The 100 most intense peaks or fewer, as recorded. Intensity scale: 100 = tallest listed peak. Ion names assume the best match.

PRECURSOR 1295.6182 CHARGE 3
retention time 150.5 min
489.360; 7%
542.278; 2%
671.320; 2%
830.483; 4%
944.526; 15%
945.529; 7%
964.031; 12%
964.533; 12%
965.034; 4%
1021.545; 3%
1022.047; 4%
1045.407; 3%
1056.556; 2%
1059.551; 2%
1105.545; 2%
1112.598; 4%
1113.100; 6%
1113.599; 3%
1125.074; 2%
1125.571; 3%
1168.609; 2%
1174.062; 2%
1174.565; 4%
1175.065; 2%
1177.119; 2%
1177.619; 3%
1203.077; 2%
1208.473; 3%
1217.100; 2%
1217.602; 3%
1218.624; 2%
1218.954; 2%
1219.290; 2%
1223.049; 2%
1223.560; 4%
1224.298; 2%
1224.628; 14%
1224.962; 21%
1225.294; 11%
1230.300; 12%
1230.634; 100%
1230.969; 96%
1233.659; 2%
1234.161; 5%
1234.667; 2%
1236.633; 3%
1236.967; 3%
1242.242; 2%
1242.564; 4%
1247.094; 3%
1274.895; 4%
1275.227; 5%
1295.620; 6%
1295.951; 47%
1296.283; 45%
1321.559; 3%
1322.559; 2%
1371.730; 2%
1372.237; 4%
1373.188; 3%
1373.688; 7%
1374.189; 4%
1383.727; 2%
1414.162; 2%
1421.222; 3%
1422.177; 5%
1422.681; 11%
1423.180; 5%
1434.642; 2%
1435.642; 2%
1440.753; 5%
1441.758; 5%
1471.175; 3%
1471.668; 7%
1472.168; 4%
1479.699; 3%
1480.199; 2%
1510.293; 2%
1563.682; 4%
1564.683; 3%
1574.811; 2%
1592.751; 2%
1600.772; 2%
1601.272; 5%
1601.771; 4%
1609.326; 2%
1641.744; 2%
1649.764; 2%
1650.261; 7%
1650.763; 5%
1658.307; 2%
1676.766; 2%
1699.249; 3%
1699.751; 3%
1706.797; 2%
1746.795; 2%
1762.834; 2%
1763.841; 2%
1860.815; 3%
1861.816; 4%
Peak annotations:
489.360 y2
830.483 y5
944.526 y6
1059.551 y7
1383.727 y10
1440.753 y11
964.031 y13^2
1021.545 y14^2
1706.797 y24^2
1045.407 b6
1208.473 b7
1321.559 b8
1434.642 b9
1563.682 b10
1676.766 b11
1223.049 b15^2
1471.175 b20^2
1112.598 y16-H3PO4^2
1177.119 y17-H3PO4^2
1217.602 y17-NH3^2
1233.659 y18-H3PO4^2
1371.730 y20-H3PO4^2
542.278 b3-H3PO4
671.320 b4-H3PO4
1860.815 b13-H3PO4
1174.062 b15-H3PO4^2
1422.177 b20-H3PO4^2
1649.764 b24-H3PO4^2
1295.620 parent^3
945.529 y6 isotope
964.533 y13^2 isotope
965.034 y13^2 2nd isotope
1022.047 y14^2 isotope
1113.100 y16-H3PO4^2 isotope
1113.599 y16-H3PO4^2 2nd isotope
1174.565 b15-H3PO4^2 isotope
1175.065 b15-H3PO4^2 2nd isotope
1177.619 y17-H3PO4^2 isotope
1223.560 b15^2 isotope
1234.161 y18-H3PO4^2 isotope
1234.667 y18-H3PO4^2 2nd isotope
1322.559 b8 isotope
1372.237 y20-H3PO4^2 isotope
1422.681 b20-H3PO4^2 isotope
1423.180 b20-H3PO4^2 2nd isotope
1435.642 b9 isotope
1441.758 y11 isotope
1471.668 b20^2 isotope
1472.168 b20^2 2nd isotope
1564.683 b10 isotope
1650.261 b24-H3PO4^2 isotope
1650.763 b24-H3PO4^2 2nd isotope
1861.816 b13-H3PO4 isotope
Best candidate: (+229.16)-NES(+79.97)EFEYLLELS(+79.97)DK(+229.16)EGPNLDNPEDLK(+229.16) (confidence 0.99)
Mods: a TMT 6/10/11-plex tag on the N-terminus, phosphorylation on S3, phosphorylation on S12, a TMT 6/10/11-plex tag on K14 and a TMT 6/10/11-plex tag on K26
Chemical formula: C156[13C]12H263N34[15N]3O63P2
Intensity explained: 33%
Backbone bonds with an ion: 15 of 25
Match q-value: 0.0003
Protein match: AP2 domain transcription factor AP2-O, putative (PF3D7_1143100, Q8IHT5)
Protein positions: 1339-1364
Species: Plasmodium falciparum
Measured neutral mass: 3883.833 Da

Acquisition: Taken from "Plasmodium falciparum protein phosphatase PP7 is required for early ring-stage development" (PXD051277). The biological material was derived from Plasmodium falciparum 3D7. The protein sample was treated with trypsin for digestion. These are CID spectra acquired on Orbitrap Eclipse.